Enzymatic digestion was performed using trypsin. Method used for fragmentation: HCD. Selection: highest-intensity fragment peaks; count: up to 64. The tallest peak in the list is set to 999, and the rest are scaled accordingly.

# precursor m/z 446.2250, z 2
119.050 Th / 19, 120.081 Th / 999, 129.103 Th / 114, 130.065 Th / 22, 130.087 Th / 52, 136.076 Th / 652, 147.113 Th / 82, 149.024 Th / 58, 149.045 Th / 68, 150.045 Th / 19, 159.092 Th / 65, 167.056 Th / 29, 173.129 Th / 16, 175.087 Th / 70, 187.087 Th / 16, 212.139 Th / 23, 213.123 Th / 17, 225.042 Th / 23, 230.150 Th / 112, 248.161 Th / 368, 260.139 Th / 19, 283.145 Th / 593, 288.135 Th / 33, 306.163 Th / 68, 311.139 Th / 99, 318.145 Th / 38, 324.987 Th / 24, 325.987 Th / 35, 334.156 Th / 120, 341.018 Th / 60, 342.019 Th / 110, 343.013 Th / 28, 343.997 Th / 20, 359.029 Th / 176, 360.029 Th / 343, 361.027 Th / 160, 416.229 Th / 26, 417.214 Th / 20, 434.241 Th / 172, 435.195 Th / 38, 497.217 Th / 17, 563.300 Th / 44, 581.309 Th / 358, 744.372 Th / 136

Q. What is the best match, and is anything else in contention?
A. FYFWTK, almost certain

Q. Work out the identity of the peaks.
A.
* 120.08 = Imm-F
* 129.10 = y1-H2O
* 130.09 = y1-NH3
* 136.08 = Imm-Y
* 147.11 = y1
* 159.09 = Imm-W
* 230.15 = y2-H2O
* 248.16 = y2
* 260.14 = internal WT-CO
* 283.15 = a2
* 288.14 = internal WT
* 306.16 = internal FW-CO
* 311.14 = b2
* 334.16 = internal FW
* 416.23 = y3-H2O
* 417.21 = y3-NH3
* 434.24 = y3
* 497.22 = internal YFW
* 563.30 = y4-H2O
* 581.31 = y4
* 744.37 = y5

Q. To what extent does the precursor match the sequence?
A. The theoretical m/z is 446.2236, which gives an error of +3.1 ppm.

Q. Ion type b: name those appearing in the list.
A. b2.

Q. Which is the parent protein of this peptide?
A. NADH dehydrogenase [ubiquinone] 1 alpha subcomplex subunit 8 (NDUFA8, P51970), residues 167 to 172.